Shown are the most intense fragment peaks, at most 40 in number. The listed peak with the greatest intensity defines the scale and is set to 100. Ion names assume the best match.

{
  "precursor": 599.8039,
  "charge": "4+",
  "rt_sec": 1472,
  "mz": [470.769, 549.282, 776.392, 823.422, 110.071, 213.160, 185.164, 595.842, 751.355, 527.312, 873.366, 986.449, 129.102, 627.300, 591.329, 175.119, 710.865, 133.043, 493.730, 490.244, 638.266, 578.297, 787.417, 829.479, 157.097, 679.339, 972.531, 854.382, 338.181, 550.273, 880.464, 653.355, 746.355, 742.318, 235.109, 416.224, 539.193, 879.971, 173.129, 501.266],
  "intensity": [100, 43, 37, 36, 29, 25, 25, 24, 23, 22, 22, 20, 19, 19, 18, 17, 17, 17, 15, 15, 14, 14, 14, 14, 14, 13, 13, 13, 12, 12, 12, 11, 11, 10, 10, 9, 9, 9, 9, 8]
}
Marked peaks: immonium H 110.071; immonium C(cam) 133.043; a2 157.097; y1 175.119; VL-CO internal 185.164; VL internal 213.160; y4 416.224; y9^2 470.769; y10^2 527.312; b5 539.193; y15^3 549.282; y11^2 595.842; b6 638.266; y12^2 653.355; y13^2 710.865; b7 751.355; y15^2 823.422; y16^2 879.971; y16^2 13C 880.464
Proposed sequence: SPC[+57.0215]GHVLPQDDHIPGTLRPGSR
Assignment confidence: probable
PTMs: carbamidomethylation on C3; Monoisotopic mass: 2395.1815 Da; Protein match: Laminin subunit beta-2 (LAMB2, E1BDK6); Measured neutral mass: 2395.186 Da; Residues whose order the peaks leave open: S1-H5, P8-Q9, P14-R18, P19-S21

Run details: Sample species: Bos taurus. Sample details: strain: Holstein; material: rumen epithelium. The digest was prepared with trypsin. Acquisition details: instrument Q Exactive HF, fragmentation HCD.